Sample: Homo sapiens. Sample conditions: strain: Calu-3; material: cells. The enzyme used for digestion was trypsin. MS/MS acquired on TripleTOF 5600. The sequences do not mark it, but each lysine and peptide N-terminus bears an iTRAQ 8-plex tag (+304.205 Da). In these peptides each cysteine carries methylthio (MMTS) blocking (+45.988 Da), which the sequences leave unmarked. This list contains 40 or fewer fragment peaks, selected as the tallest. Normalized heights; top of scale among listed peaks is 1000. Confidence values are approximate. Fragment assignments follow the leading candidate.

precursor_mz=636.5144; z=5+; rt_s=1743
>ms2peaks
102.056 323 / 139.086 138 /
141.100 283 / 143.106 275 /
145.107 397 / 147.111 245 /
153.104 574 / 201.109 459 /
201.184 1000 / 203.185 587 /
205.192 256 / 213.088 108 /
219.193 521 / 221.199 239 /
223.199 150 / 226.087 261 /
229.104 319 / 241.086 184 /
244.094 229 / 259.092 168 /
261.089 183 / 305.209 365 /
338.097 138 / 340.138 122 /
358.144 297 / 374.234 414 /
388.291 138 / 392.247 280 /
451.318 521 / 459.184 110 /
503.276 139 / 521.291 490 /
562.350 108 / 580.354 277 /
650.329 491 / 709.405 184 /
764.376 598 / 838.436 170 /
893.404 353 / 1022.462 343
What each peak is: 451.32 y1 +K, 580.35 y2 +E, 709.41 y3 +E, 838.44 y4 +E, 392.25 b1 +S, 521.29 b2 +E, 650.33 b3 +E, 764.38 b4 +N, 893.40 b5 +E, 1022.46 b6 +E, 562.35 y2-H2O, 503.28 b2-H2O, 358.14 int(EPM), 459.18 int(TDQN), 102.06 immonium E
Candidate: SEENEEPMETDQNAKEEEK, 99%
Mods: only the fixed ones; Mass error: -1.0 ppm; Share of listed intensity explained: 38%; Backbone bonds with an ion: 10 of 18; From protein: Heat shock 70 kDa protein 4 (HSPA4, P34932); Protein's organism: Homo sapiens; Observed mass: 3177.536 Da; Residues the ladder does not order: P7-K15